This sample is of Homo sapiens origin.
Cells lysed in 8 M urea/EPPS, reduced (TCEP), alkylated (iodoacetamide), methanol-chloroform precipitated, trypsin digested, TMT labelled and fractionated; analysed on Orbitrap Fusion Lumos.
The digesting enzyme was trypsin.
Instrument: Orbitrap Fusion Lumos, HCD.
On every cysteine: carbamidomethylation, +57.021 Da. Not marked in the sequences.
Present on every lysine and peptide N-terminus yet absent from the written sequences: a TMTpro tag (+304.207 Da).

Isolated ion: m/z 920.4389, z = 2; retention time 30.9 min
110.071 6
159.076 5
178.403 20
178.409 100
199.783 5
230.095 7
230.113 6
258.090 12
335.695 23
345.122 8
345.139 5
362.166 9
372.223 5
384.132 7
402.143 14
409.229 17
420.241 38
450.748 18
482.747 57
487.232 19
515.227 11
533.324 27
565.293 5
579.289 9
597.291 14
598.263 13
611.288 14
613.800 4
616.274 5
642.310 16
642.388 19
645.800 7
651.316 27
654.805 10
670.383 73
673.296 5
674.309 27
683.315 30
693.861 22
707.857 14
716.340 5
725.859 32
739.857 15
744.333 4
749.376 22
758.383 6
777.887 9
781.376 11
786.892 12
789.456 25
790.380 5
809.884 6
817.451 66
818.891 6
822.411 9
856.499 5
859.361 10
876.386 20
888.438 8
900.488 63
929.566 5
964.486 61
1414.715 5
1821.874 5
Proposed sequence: DIHFM[Oxidation]PCSGLTGAN (confidence 99%)
PTMs: oxidation on M5 | Intensity explained: 55% | Cleavages seen: 11 of 13 | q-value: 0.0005 | Order taken from the database: P6-C7, A13-N14
Labelled peaks: {"b(3)": 670.383, "b(4)": 817.451, "b(5)-CH4SO": 900.488, "b(5)": 964.486, "b(1)": 420.241, "b(9)²⁺": 683.315, "b(2)": 533.324, "b(9)-H2O²⁺": 674.309, "a(4)": 789.456, "y(9)": 876.386, "a(3)": 642.388, "b(10)²⁺": 739.857, "b(7)²⁺": 611.288, "int PCSG": 402.143, "int PC": 258.090, "b(11)-H2O²⁺": 781.376, "int PCSGL": 515.227, "b(8)²⁺": 654.805, "y(9)-NH3": 859.361, "y(4)": 362.166, "int PCS": 345.122, "precursor-CH4SO²⁺": 888.438, "int PC-CO": 230.095, "b(8)-H2O²⁺": 645.800, "b(12)²⁺": 818.891, "b(12)-H2O²⁺": 809.884, "immonium H": 110.071, "int TGA": 230.113, "b(10)-CH4SO": 1414.715, "y(4)-NH3": 345.139, "int TG": 159.076, "int PCSGLT": 616.274, "b(11)²⁺": 790.380}